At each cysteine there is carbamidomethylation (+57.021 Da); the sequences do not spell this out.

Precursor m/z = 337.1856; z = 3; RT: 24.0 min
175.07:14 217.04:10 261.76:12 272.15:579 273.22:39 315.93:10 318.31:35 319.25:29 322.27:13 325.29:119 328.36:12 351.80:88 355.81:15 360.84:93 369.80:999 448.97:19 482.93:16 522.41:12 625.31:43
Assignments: 272.15 -> y2, 369.80 -> b7²⁺, 360.84 -> b7-H2O²⁺
Proposed peptide: LAHISTDPR (prob. 0.70)
Observed mass: 1008.535 Da

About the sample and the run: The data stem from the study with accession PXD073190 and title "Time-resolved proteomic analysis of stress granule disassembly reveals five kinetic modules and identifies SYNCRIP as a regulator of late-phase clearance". The sample comes from Homo sapiens. Recorded for this sample: strain: HEK293T; material: stress granule cores (cells); genotype: Halo-FLAG-G3BP1 expression; treatment: sodium arsenite stress then recovery, VL1 UV crosslinking; dose: 300 µM arsenite, 30 min; extract: anti-FLAG immunoprecipitation of G3BP1-proximal proteins. Peptides were produced with trypsin as the protease. Fragment spectra were generated by CID and measured on LTQ Orbitrap. Expect fragment mass errors of up to 0.5 m/z.